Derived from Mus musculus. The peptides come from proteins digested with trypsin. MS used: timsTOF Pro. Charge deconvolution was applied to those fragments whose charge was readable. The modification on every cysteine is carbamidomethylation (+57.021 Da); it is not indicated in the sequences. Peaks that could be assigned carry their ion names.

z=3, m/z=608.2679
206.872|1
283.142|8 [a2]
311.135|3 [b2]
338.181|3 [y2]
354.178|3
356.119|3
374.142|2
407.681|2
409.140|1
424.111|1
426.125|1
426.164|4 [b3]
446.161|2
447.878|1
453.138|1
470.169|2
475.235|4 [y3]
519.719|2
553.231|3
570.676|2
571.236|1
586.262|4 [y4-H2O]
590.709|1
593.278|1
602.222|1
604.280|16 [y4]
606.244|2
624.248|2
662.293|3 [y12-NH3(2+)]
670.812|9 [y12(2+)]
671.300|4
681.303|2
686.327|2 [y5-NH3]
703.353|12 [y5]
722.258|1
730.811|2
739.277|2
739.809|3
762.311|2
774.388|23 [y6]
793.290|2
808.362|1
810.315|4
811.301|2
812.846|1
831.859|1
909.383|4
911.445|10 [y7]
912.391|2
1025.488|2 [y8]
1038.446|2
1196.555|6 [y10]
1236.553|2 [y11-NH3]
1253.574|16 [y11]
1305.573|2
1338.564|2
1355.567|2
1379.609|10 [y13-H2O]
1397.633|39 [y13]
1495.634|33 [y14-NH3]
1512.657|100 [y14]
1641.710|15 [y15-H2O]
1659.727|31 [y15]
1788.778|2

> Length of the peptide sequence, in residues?
16 amino acid residues.

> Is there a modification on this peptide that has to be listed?
No, nothing to report.

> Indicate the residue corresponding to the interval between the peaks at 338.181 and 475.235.
The spacing of 137.054 matches histidine (H), whose residue mass is 137.059.

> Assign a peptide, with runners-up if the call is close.
YFDGSGGNNHAVEHYR
Probability correct: 99%

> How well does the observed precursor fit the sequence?
Against the calculated m/z of 608.2679, the error is 0.0 ppm.

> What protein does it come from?
Ubiquitin carboxyl-terminal hydrolase 5 (Usp5, P56399), residues 223 to 238.

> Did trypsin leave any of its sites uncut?
No missed cleavages.

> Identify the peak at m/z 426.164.
At m/z 426.164 the ion is b3, which denotes the first 3 residues (YFD), charge 1+.